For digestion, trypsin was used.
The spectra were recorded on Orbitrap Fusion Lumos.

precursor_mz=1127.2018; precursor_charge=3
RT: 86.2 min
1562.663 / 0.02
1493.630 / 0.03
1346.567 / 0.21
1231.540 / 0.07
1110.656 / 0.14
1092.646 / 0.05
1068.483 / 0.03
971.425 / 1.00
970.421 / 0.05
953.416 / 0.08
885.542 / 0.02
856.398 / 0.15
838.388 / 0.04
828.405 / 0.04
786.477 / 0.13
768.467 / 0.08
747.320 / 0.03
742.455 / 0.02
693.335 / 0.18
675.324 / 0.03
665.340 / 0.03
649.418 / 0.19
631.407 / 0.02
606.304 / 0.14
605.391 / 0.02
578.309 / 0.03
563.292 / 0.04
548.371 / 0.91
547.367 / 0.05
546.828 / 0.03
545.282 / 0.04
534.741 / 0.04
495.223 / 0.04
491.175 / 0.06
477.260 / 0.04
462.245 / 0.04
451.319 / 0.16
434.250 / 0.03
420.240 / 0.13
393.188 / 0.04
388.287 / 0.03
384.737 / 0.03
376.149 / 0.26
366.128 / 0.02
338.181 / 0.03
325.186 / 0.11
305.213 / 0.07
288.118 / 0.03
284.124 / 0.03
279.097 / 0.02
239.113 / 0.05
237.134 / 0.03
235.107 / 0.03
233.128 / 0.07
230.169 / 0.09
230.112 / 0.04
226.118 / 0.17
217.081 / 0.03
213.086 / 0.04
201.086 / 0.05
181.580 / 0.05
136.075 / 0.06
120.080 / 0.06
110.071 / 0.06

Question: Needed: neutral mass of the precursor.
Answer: From (m/z − 1.00728) × 3 we get 3378.584 Da.

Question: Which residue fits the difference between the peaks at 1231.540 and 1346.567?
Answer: They sit 115.027 apart, and that matches aspartate (D) (residue mass 115.027).

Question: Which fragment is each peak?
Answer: 451.319 is y1; 548.371 is y2; 649.418 is y3; 786.477 is y4; 885.542 is y5; 1110.656 is y7; 420.240 is b1; 477.260 is b2; 606.304 is b3; 693.335 is b4; 856.398 is b5; 971.425 is b6; 1068.483 is b7; 1231.540 is b8; 1346.567 is b9; 1493.630 is b10; 631.407 is y3-H2O; 768.467 is y4-H2O; 384.737 is y4-H2O++; 1092.646 is y7-H2O; 546.828 is y7-H2O++; 675.324 is b4-H2O; 838.388 is b5-H2O; 953.416 is b6-H2O; 1562.663 is b11-H2O; 578.309 is a3; 665.340 is a4; 828.405 is a5; 201.086 is internal EA; 213.086 is internal DP; 217.081 is internal ES; 226.118 is internal PQ; 230.112 is internal TQ; 235.107 is internal FS; 237.134 is internal VH; 239.113 is internal HT; 279.097 is internal YD; 288.118 is internal SEA; 325.186 is internal PQV; 338.181 is internal VHT; 366.128 is internal SYD; 376.149 is internal YDP; 462.245 is internal PQVH; 491.175 is internal DPYD; 563.292 is internal PQVHT; 110.071 is immonium H; 120.080 is immonium F; 136.075 is immonium Y; 305.213 is cleaved tag

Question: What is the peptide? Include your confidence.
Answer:
* (tmtpro)-DGESYDPYDFSEAETQMPQVHTPK(tmtpro) | 99%

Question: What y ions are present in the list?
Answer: y1, y2, y3, y4, y5 and y7.